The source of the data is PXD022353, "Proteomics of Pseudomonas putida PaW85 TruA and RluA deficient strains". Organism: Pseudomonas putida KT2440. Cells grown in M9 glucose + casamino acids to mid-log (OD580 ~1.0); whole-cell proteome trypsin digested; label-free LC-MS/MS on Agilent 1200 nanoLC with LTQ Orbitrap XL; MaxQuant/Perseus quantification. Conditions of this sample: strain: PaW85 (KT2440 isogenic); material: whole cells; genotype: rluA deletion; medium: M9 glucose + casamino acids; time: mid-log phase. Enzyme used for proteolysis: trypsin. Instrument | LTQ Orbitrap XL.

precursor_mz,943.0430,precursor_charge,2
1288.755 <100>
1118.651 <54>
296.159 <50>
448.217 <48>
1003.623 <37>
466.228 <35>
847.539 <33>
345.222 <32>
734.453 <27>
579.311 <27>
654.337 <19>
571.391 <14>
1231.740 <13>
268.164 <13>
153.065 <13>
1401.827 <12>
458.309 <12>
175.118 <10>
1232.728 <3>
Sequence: [-17.0265]-QAISTLGLDGVLYLLGLR, probability 0.99
Modified residues: cyclisation to pyroglutamate on the N-terminus; Theoretical neutral mass: 1884.0720 Da; Error: -0.3 ppm; Bonds covered: 12 of 17; Neutral mass: 1884.071 Da
Matched peaks:
mz,ion
175.118,y1
345.222,y3
458.309,y4
571.391,y5
734.453,y6
847.539,y7
1003.623,y9
1118.651,y10
1231.740,y11
1288.755,y12
1401.827,y13
296.159,b3
654.337,b7
466.228,b5-H2O
579.311,b6-H2O
268.164,a3